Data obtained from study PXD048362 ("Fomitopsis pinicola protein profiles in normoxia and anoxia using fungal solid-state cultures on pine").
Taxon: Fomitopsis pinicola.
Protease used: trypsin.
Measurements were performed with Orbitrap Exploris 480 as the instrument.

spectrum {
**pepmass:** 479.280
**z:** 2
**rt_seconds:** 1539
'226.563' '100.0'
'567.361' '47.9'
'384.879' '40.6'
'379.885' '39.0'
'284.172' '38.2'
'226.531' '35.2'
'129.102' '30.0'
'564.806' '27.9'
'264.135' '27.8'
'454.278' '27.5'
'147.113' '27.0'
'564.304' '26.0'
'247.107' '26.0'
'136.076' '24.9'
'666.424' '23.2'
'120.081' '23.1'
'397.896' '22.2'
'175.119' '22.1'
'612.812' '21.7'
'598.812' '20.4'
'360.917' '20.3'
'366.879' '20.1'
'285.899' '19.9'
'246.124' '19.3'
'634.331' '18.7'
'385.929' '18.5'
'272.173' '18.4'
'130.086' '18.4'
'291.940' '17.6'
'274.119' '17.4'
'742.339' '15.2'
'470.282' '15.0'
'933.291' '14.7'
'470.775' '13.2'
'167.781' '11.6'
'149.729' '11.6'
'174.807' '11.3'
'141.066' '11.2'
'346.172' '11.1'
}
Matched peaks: 129.102 (y1-H2O); 130.086 (y1-NH3); 136.076 (imm Y); 147.113 (y1); 264.135 (a2); 274.119 (b2-H2O); 284.172 (y2); 454.278 (y4); 567.361 (y5); 666.424 (y6)
Sequence: QYVLGIHK - 99%
Calculated mass: 956.5444 Da
Backbone bonds with an ion: 5 of 7
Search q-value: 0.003
Observed mass: 956.545 Da
Stretches of unproven order: Q1-Y2, G5-I6